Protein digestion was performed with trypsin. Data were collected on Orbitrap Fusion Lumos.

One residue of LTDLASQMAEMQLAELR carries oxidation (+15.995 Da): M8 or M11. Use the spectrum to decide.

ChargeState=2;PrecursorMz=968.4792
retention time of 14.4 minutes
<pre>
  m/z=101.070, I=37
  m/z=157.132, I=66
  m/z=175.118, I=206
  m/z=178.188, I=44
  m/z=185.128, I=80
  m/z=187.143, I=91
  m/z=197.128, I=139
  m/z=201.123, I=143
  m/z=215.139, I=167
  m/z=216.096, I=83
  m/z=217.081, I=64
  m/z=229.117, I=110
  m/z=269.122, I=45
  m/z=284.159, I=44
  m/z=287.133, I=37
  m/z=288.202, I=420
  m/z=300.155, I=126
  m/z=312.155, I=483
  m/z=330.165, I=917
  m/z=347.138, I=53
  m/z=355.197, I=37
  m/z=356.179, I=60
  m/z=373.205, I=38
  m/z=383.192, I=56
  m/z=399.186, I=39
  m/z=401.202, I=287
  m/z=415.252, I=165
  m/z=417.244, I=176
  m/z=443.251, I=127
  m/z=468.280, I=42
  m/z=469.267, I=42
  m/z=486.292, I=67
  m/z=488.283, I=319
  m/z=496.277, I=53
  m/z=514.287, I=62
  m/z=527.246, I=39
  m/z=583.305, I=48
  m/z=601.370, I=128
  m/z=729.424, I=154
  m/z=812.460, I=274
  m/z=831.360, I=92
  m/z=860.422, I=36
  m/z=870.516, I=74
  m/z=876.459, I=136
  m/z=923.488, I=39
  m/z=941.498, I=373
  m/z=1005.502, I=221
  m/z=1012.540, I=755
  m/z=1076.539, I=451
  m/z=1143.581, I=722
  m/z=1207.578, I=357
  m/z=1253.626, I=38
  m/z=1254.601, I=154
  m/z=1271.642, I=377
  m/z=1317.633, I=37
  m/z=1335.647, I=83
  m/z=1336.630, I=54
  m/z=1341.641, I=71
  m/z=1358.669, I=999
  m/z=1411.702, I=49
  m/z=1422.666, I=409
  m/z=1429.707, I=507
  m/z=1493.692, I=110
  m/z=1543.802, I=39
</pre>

Localization to M11 is in line with y7 at 876.459, y8 at 1005.502 and y9 at 1076.539; localization to M8 is not. The modified residue is M11: LTDLASQMAEM(+15.99)QLAELR.

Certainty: 99%
Peak annotations: [(101.070, "Imm-Q"), (157.132, "LA-CO internal"), (175.118, "y1"), (185.128, "LA internal"), (187.143, "a2"), (197.128, "b2-H2O"), (201.123, "DL-CO internal"), (215.139, "b2"), (216.096, "SQ internal"), (217.081, "TD internal"), (229.117, "DL internal"), (269.122, "ASQ-H2O internal"), (287.133, "ASQ internal"), (288.202, "y2"), (300.155, "DLA internal"), (312.155, "b3-H2O"), (330.165, "b3"), (347.138, "SQM internal"), (401.202, "TDLA internal"), (415.252, "a4"), (417.244, "y3"), (443.251, "b4"), (486.292, "a5"), (488.283, "y4"), (496.277, "b5-H2O"), (514.287, "b5"), (583.305, "b6-H2O"), (601.370, "y5"), (729.424, "y6"), (812.460, "y7-CH4SO"), (860.422, "b8"), (876.459, "y7"), (941.498, "y8-CH4SO"), (1005.502, "y8"), (1012.540, "y9-CH4SO"), (1076.539, "y9"), (1143.581, "y10-CH4SO"), (1207.578, "y10"), (1271.642, "y11-CH4SO"), (1317.633, "y11-H2O"), (1335.647, "y11"), (1358.669, "y12-CH4SO"), (1422.666, "y12"), (1429.707, "y13-CH4SO"), (1493.692, "y13")]